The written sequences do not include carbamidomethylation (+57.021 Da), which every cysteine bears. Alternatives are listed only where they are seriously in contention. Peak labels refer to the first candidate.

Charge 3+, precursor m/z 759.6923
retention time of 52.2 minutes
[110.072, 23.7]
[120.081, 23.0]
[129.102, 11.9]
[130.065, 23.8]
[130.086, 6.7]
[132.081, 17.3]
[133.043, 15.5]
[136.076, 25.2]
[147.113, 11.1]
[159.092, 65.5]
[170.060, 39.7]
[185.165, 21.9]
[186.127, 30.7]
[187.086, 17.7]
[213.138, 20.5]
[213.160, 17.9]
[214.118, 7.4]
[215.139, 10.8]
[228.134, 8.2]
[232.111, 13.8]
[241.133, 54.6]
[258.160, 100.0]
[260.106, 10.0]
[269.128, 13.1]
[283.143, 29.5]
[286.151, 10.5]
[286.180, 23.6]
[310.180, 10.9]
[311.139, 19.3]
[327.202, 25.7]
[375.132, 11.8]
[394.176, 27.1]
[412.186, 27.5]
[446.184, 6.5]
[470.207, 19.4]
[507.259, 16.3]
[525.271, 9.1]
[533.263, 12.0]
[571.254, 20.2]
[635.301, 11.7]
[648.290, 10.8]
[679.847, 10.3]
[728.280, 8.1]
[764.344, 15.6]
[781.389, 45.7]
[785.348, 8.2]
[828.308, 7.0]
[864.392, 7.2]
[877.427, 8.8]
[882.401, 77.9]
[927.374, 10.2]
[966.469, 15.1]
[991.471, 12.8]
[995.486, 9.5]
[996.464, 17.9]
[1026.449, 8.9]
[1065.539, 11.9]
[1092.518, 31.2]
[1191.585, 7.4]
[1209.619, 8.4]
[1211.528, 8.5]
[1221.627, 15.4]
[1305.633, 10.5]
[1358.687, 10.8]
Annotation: y1 at 147.113, y3 at 470.207, y4 at 571.254, y6 at 781.389, y8 at 966.469, y9 at 1065.539, y11 at 1221.627, y12 at 1358.687, y12++ at 679.847, y17++ at 996.464, b2 at 286.151, b3 at 446.184, y1-H2O at 129.102, y1-NH3 at 130.086, a2 at 258.160, internal CVD at 375.132, immonium H at 110.072, immonium C(cam) at 133.043, immonium Y at 136.076, immonium W at 159.092
Candidate: WVCVDCVHGVVGQPLTCYK, 99%
Chemical formula: C100H153N27O28S3; Theoretical neutral mass: 2276.0541 Da; Error: +0.4 ppm; Bond coverage: 10 of 18; Protein's organism: Homo sapiens; Order not fixed by the main ion series: W1-V2, V4-V7, G9-V10, G12-Q13, P14-L15, C17-Y18

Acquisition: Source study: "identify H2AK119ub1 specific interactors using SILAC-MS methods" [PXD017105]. The specimen is from Homo sapiens. Sample conditions: strain: HEK293T; material: nuclear extract pull-down; extract: mononucleosome pull-down, in-gel digest; bait: H2AK119ub1 mononucleosome and unmodified H2A mononucleosome mixed. Digestion was done with trypsin. Peptides were fragmented with HCD and the spectra were recorded on Q Exactive.